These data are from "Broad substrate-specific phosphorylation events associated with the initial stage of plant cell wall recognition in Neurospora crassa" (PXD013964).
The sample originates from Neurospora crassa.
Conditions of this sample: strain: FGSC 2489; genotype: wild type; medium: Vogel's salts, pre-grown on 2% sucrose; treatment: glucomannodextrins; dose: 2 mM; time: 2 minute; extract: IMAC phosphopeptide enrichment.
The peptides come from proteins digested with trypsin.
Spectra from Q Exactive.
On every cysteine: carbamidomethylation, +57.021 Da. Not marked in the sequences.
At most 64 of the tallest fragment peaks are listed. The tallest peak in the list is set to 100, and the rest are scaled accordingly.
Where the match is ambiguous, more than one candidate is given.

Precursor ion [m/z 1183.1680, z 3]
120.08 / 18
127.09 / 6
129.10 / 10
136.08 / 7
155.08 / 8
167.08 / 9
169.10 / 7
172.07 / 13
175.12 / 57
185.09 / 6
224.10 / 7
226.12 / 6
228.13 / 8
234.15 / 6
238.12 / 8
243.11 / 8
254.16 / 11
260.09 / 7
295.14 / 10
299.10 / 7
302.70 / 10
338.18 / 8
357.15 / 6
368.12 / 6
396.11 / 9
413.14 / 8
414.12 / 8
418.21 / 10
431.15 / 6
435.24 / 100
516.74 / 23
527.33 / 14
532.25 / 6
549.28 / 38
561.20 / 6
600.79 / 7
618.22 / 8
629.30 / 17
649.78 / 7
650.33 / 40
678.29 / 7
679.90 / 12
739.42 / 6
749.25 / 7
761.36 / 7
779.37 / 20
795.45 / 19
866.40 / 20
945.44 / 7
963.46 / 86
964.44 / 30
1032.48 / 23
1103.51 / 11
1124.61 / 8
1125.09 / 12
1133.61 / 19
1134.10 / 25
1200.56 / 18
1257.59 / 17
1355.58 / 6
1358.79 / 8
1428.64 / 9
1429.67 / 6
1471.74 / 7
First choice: GNSGDFGMSALNLGNNQSEQGNGPAS(ph)PSETNPYR
How sure: 0.90
Chemical formula: C141H216N45O59PS
Calculated monoisotopic mass: 3546.4743 Da
Error: +2.2 ppm
Explained intensity: 72%
Cleavages seen: 12 of 33
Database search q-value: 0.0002
From protein: GYF domain-containing protein (NCU09657, Q7S266)
Precursor neutral mass: 3546.482 Da
Order taken from the database: G1-N2, S3-D5, F6-N22, P24-S26
Peak labels:
120.08 / 18 "imm(F)"
127.09 / 6 "int. GP-CO"
129.10 / 10 "unassigned"
136.08 / 7 "imm(Y)"
155.08 / 8 "int. GP"
167.08 / 9 "int. PS-H2O"
169.10 / 7 "int. PA"
172.07 / 13 "b2"
175.12 / 57 "y1"
185.09 / 6 "int. PS"
224.10 / 7 "unassigned"
226.12 / 6 "int. GPA"
228.13 / 8 "int. LN"
234.15 / 6 "unassigned"
238.12 / 8 "unassigned"
243.11 / 8 "int. NQ"
254.16 / 11 "unassigned"
260.09 / 7 "int. SGD"
295.14 / 10 "unassigned"
299.10 / 7 "b4-NH3"
302.70 / 10 "unassigned"
338.18 / 8 "y2"
357.15 / 6 "int. NNQ"
368.12 / 6 "unassigned"
396.11 / 9 "unassigned"
413.14 / 8 "b5-H2O"
414.12 / 8 "unassigned"
418.21 / 10 "y3-NH3"
431.15 / 6 "b5"
435.24 / 100 "y3"
516.74 / 23 "y9-H3PO4^2"
527.33 / 14 "unassigned"
532.25 / 6 "y4-NH3"
549.28 / 38 "y4"
561.20 / 6 "b6-NH3"
600.79 / 7 "y11-H3PO4^2"
618.22 / 8 "b7-NH3"
629.30 / 17 "y12-H3PO4^2"
649.78 / 7 "y11^2"
650.33 / 40 "y5"
678.29 / 7 "y12^2"
679.90 / 12 "unassigned"
739.42 / 6 "unassigned"
749.25 / 7 "b8-NH3"
761.36 / 7 "y6-H2O"
779.37 / 20 "y6"
795.45 / 19 "unassigned"
866.40 / 20 "y7"
945.44 / 7 "y8-H2O"
963.46 / 86 "y8"
964.44 / 30 "unassigned"
1032.48 / 23 "y9-H3PO4"
1103.51 / 11 "y10-H3PO4"
1124.61 / 8 "unassigned"
1125.09 / 12 "unassigned"
1133.61 / 19 "unassigned"
1134.10 / 25 "unassigned"
1200.56 / 18 "y11-H3PO4"
1257.59 / 17 "y12-H3PO4"
1355.58 / 6 "unassigned"
1358.79 / 8 "unassigned"
1428.64 / 9 "unassigned"
1429.67 / 6 "unassigned"
1471.74 / 7 "unassigned"